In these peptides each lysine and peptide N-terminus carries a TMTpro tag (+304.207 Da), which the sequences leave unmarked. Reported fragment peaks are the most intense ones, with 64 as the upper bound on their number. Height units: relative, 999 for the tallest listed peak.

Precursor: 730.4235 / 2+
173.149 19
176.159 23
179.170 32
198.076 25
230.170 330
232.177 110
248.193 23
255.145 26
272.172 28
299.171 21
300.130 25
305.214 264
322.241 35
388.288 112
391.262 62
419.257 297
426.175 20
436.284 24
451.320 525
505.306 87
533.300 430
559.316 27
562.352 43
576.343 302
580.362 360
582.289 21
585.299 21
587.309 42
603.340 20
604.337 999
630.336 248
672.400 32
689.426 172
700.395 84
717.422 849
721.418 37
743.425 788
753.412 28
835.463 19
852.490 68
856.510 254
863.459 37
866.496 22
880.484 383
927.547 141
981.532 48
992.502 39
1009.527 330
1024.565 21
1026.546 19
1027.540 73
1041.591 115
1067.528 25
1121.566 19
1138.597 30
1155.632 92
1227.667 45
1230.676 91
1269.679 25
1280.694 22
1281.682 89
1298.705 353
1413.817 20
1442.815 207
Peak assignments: 451.320 [y1 +K], 580.362 [y2 +E], 743.425 [y3 +Y], 856.510 [y4 +I], 927.547 [y5 +A], 1041.591 [y6 +N], 419.257 [b1 +N], 533.300 [b2 +N], 604.337 [b3 +A], 717.422 [b4 +I], 880.484 [b5 +Y], 1009.527 [b6 +E], 562.352 [y2-H2O], 1024.565 [y6-NH3], 587.309 [b3-NH3], 700.395 [b4-NH3], 863.459 [b5-NH3], 992.502 [b6-NH3], 391.262 [a1], 505.306 [a2], 576.343 [a3], 689.426 [a4], 852.490 [a5], 981.532 [a6], 721.418 [precursor-H2O 2+], 299.171 [int. NAI], 305.214 [cleaved tag]
Proposed sequence: NNAIYEK
Posterior probability: 0.99
Modifications: only the fixed ones
Formula: C53[13C]14H108N12[15N]4O19
Calculated mass: 1458.8328 Da
Precursor error: -0.2 ppm
Bonds covered: 6 of 6
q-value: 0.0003
Organism: Mus musculus
Order not fixed by the main ion series: none

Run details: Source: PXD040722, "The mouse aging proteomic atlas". Taxonomy: Mus musculus. Recorded for this sample: strain: C57BL/6J; genotype: wild type; mixed in run: ages 6, 15, 24 and 30 months. Digested with trypsin. The instrument used was Orbitrap Fusion Lumos.